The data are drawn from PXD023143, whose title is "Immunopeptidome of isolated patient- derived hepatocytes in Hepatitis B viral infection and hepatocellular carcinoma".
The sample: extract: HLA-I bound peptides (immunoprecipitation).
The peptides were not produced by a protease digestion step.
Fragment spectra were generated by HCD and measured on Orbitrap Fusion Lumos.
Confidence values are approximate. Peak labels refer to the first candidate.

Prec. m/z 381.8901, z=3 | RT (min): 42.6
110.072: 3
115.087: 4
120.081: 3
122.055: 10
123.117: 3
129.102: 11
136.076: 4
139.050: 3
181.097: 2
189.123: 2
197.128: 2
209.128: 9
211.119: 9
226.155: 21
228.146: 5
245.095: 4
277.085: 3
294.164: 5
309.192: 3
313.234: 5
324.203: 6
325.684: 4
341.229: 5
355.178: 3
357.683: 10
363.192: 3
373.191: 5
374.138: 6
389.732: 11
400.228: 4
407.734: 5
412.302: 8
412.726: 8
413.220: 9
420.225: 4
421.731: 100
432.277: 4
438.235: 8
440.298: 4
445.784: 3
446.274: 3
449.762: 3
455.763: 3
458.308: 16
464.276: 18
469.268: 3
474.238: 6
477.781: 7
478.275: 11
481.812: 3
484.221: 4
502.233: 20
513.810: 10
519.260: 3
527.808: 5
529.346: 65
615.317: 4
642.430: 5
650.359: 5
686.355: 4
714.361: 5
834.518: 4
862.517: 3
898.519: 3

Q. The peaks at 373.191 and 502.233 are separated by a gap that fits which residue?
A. The difference is 129.042, which corresponds to glutamate (E), residue mass 129.043.

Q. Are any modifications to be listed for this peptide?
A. Yes, it is modified: oxidation on M3.

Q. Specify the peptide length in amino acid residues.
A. Length: 10 residues.

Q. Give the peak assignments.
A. 189.123 [y2 +VA], 458.308 [y4 +RI], 529.346 [y5 +A], 642.430 [y6 +I], 226.155 [b2 +KP], 373.191 [b3 +M(+15.99)], 502.233 [b4 +E], 615.317 [b5 +I], 686.355 [b6 +A], 421.731 [b7^2 +R], 478.275 [b8^2 +I], 527.808 [b9^2 +V], 440.298 [y4-18], 209.128 [b2-17], 309.192 [b3-64], 355.178 [b3-18], 438.235 [b4-64], 484.221 [b4-18], 412.726 [b7-18^2], 413.220 [b7-17^2], 469.268 [b8-18^2], 474.238 [a4], 228.146 [internal AR], 245.095 [internal PM(+15.99)], 277.085 [internal M(+15.99)E], 341.229 [internal IAR], 374.138 [internal PM(+15.99)E], 714.361 [internal PM(+15.99)EIAR]

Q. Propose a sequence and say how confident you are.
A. KPM(+15.99)EIARIVA (99%)